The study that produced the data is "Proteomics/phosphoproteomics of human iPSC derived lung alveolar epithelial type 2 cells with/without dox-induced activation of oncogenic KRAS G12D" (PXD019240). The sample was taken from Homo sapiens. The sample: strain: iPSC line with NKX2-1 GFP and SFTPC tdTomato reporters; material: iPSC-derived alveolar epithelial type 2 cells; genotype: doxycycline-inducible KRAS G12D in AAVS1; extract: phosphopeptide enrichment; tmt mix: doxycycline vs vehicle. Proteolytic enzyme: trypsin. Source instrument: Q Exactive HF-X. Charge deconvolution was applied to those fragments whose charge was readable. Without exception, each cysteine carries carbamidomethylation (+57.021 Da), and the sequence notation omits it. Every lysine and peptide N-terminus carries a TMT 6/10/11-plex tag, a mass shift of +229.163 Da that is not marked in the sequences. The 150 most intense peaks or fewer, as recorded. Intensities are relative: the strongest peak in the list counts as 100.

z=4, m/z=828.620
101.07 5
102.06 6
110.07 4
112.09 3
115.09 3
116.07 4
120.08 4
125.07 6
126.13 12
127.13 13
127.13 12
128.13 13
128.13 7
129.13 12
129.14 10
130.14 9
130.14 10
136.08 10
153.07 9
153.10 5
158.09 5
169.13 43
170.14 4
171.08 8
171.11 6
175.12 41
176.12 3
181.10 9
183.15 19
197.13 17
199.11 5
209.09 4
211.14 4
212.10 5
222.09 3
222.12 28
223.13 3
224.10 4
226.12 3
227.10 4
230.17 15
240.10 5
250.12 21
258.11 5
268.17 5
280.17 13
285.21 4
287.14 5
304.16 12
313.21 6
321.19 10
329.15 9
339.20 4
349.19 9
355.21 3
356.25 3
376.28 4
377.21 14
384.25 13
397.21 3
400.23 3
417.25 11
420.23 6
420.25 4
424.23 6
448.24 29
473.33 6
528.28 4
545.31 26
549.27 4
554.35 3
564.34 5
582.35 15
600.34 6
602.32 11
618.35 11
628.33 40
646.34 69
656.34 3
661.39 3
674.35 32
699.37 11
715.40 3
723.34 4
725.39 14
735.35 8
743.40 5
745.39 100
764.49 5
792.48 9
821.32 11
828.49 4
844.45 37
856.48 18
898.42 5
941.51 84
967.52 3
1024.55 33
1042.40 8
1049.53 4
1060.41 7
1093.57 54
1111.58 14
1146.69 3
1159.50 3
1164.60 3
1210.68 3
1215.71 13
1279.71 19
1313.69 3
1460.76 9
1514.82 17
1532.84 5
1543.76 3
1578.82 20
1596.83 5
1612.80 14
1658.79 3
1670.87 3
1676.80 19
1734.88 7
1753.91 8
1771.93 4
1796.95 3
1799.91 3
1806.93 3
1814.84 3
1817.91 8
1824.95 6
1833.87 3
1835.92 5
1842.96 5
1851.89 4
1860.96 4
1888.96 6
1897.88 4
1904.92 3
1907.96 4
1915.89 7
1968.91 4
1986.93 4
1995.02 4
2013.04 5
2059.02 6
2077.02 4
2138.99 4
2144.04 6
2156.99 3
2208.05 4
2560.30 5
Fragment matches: 175.12 y1, 304.16 y2, 417.25 y3, 674.35 y5, 745.39 y6, 844.45 y7, 941.51 y8, 377.21 b1, 448.24 b2, 646.34 b4, 743.40 b5, 856.48 b6, 1210.68 b9, 1676.80 b13, 158.09 y1-NH3, 287.14 y2-NH3, 528.28 y4-NH3, 656.34 y5-H2O, 1024.55 y9-H3PO4, 1111.58 y10-H3PO4, 384.25 b2-CH4SO, 582.35 b4-CH4SO, 628.33 b4-H2O, 725.39 b5-H2O, 792.48 b6-CH4SO, 1146.69 b9-CH4SO, 1279.71 b10-H3PO4, 1313.69 b10-CH4SO, 1543.76 b12-H2O, 1578.82 b13-H3PO4, 1612.80 b13-CH4SO, 1658.79 b13-H2O, 420.25 a2, 618.35 a4, 715.40 a5, 828.49 a6, 169.13 int. PV-CO, 171.11 int. VA, 181.10 int. PT-H2O, 183.15 int. PI-CO, 197.13 int. PV, 199.11 int. PT, 211.14 int. PI, 240.10 int. EQ-H2O, 258.11 int. EQ, 268.17 int. PVA, 329.15 int. AEQ, 355.21 int. PTR, 397.21 int. PVAE, 101.07 immonium Q, 102.06 immonium E, 112.09 immonium R-NH3, 230.17 cleaved tag, 126.13 reporter ion, 127.13 reporter ion, 127.13 reporter ion, 128.13 reporter ion, 128.13 reporter ion, 129.13 reporter ion, 129.14 reporter ion, 130.14 reporter ion, 130.14 reporter ion, 170.14 int. PV-CO iso1, 176.12 y1 iso1
Interpretation: M(ox)APTPIPTRS(ph)PSDSS(ph)TAST(ph)PVAEQIER
Estimated confidence: 0.25
Could also be: M(ox)APTPIPTRS(ph)PSDSST(ph)AST(ph)PVAEQIER - 0.20; M(ox)APTPIPTRS(ph)PSDS(ph)STAST(ph)PVAEQIER - 0.15; something unlisted - 0.40
Localization is not certain.
Precursor neutral mass: 3310.451 Da